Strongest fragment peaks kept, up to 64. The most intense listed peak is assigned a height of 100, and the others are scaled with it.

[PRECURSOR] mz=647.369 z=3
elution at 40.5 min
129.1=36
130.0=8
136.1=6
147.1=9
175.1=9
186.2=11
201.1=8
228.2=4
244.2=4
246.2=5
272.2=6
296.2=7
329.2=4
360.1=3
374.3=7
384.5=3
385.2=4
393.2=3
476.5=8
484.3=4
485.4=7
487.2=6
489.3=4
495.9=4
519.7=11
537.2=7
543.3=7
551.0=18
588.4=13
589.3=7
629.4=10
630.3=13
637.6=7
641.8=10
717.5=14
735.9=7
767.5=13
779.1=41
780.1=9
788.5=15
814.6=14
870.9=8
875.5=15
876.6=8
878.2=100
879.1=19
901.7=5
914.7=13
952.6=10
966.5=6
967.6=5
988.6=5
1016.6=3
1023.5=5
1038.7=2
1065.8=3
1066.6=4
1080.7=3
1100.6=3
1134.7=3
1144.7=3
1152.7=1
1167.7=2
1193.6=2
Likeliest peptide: GKPIRLTADLSAETLQAR, 99%
Chemical formula: C83H146N26O27
Theoretical neutral mass: 1939.0851 Da
Share of listed intensity explained: 43%
Bond coverage: 10 of 17
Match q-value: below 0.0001
Protein match: LINE-1 retrotransposable element ORF1 protein (L1RE1, Q9UN81)
Position in protein: 244-261
Organism: Homo sapiens
Neutral mass: 1939.085 Da
Peak annotations: y1+ = 175.1 | y2+ = 246.2 | y3+ = 374.3 | y4+ = 487.2 | y4++ = 244.2 | y5+ = 588.4 | y6+ = 717.5 | y7+ = 788.5 | y8+ = 875.5 | y9+ = 988.6 | y16++ = 878.2 | b2+ = 186.2 | b9+ = 952.6 | b10+ = 1065.8 | b11+ = 1152.7 | y2-H2O+ = 228.2 | y10-H2O++ = 543.3 | y12-H2O++ = 629.4 | b11-H2O+ = 1134.7 | precursor-H2O+++ = 641.8 | y8+ iso1 = 876.6

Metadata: Species sampled: Homo sapiens. The sample: strain: HEK293T; material: cells; extract: GFP-Trap immunoprecipitate, on-bead tryptic digest. Digested with trypsin. Acquisition: HCD on Orbitrap Fusion. Fragment masses are of low resolution, good to about 0.5 m/z.